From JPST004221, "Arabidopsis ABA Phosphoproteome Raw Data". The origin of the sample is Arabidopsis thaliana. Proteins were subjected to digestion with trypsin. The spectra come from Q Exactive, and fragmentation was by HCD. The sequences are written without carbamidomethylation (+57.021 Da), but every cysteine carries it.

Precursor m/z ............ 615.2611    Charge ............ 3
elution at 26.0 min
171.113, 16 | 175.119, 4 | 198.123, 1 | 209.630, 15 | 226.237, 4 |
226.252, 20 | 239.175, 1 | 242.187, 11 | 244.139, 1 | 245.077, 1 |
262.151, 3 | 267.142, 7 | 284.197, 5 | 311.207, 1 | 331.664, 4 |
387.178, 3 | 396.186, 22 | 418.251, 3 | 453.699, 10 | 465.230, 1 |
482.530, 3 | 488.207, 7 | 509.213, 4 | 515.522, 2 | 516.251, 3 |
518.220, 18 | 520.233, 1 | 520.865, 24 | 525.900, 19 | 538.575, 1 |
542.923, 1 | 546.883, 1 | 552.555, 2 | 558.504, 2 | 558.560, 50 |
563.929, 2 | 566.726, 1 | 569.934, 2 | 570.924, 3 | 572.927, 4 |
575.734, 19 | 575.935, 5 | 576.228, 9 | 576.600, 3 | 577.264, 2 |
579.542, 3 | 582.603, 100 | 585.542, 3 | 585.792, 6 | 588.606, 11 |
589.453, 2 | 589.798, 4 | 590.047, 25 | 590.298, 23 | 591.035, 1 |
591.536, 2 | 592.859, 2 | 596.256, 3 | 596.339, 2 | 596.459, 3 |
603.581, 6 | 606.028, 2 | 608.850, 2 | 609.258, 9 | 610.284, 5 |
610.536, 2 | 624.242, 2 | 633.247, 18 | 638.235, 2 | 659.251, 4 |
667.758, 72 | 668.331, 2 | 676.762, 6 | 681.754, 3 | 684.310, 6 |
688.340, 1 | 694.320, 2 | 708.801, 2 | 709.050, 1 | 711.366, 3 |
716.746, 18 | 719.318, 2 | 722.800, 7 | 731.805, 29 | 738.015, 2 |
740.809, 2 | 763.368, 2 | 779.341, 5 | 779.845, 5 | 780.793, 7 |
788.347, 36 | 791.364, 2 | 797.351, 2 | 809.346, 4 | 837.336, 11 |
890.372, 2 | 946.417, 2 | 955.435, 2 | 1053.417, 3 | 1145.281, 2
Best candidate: GILKS[Phospho]DDEDEEDRSR [secure, 99%]
Elemental formula: C69H115N22O35P | Monoisotopic mass: 1842.7633 Da | Mass error: -1.0 ppm | Order not shown by the fragments: none
Fragment annotation: 171.113: b2 | 175.119: y1 | 209.630: y3++ | 242.187: LK internal | 244.139: y2-H2O | 245.077: DE internal | 262.151: y2 | 267.142: y4++ | 284.197: b3 | 331.664: y5++ | 387.178: y6-H2O++ | 396.186: y6++ | 418.251: y3 | 453.699: y7++ | 488.207: EDRS internal | 509.213: y8-H2O++ | 516.251: y4-NH3 | 518.220: y8++ | 520.865: y12+++ | 558.560: y13+++ | 566.726: y9-H2O++ | 575.734: y9++ | 582.603: p-H3PO4+++ | 596.256: y14+++ | 596.339: b6-H3PO4 | 609.258: p-H2O+++ | 624.242: y10-H2O++ | 633.247: y10++ | 667.758: y11-H3PO4++ | 694.320: b6 | 711.366: b7-H3PO4 | 716.746: y11++ | 731.805: y12-H3PO4++ | 780.793: y12++ | 788.347: y13-H3PO4++ | 791.364: y6 | 809.346: b7 | 837.336: y13++ | 955.435: b9-H3PO4 | 1053.417: b9